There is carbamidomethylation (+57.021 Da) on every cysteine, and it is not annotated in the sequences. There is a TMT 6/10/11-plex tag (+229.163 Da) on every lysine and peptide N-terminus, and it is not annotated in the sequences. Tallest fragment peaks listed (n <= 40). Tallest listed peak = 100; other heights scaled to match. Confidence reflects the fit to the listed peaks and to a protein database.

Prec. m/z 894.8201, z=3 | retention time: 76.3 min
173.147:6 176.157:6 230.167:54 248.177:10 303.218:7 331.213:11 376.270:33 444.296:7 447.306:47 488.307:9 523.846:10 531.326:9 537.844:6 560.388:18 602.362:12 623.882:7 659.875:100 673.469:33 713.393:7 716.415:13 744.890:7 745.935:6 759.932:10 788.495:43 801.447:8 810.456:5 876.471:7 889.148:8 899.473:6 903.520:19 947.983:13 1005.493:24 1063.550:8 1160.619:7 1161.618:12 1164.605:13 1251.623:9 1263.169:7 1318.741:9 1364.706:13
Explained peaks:
b8++	659.88
intact tag	230.17
y2+	447.31
y5+	788.50
y1+	376.27
y4+	673.47
b14++	1005.49
y6+	903.52
y3+	560.39
y10+	1364.71
y8+	1164.61
b13++	947.98
b9++	716.42
b7++	602.36
b1+	331.21
b10++	759.93
b5++	488.31
y9+	1251.62
b3+	531.33
b8+	1318.74
y7+	1063.55
b11-H2O++	801.45
precursor-NH3+++	889.15
b2+	444.30
a1+	303.22
b6++	537.84
b11++	810.46
Potential peptides:
  TLSSKVEDLSTCN(+0.98)DLIAK (99%)
Formula: C107[13C]12H203N24[15N]3O39S; Theoretical neutral mass: 2681.4766 Da; Precursor mass error: -14.2 ppm; Matched intensity: 85%; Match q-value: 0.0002; Protein match: Oxysterol-binding protein 1 (Osbp, Q3B7Z2); Position in protein: 211-228; Order taken from the database: S4-K5

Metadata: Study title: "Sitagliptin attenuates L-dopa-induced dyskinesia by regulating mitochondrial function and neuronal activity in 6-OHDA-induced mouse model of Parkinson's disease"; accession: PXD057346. The sample derives from Mus musculus. Sample conditions: run type: fraction series; material: striatum; mixed conditions: vehicle + L-dopa and sitagliptin + L-dopa; fraction: fraction 01. Protease: trypsin. Instrument: Orbitrap Exploris 240 (fragmentation by HCD).